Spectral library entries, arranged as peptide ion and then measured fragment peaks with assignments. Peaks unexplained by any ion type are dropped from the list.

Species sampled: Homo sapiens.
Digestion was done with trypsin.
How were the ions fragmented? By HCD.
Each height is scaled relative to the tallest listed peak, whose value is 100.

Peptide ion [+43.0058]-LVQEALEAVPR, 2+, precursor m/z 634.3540
- (157.097 52) b1
- (175.119 18) y1
- (228.134 26) int(VQ)
- (228.171 4) a2
- (230.113 6) int(QE-CO)
- (240.096 7) int(QE-H2O)
- (255.145 15) y2-NH3
- (256.166 24) b2
- (258.108 26) int(QE)
- (272.171 87) y2
- (314.171 6) int(EAL)
- (329.146 18) int(QEA)
- (357.177 20) int(VQE)
- (371.239 30) y3
- (384.225 11) b3
- (428.216 9) int(VQEA)
- (442.277 46) y4
- (497.768 29) y9-H2O++
- (513.265 31) b4
- (571.321 59) y5
- (584.304 29) b5
- (684.404 57) y6
- (697.388 10) b6
- (737.429 4) y7-H2O
- (755.441 91) y7
- (826.431 5) b7
- (866.473 8) y8-H2O
- (884.483 100) y8
- (994.525 7) y9-H2O
- (995.517 23) y9-NH3
- (1012.542 86) y9
- (1111.610 21) y10
Assignment confidence: 0.99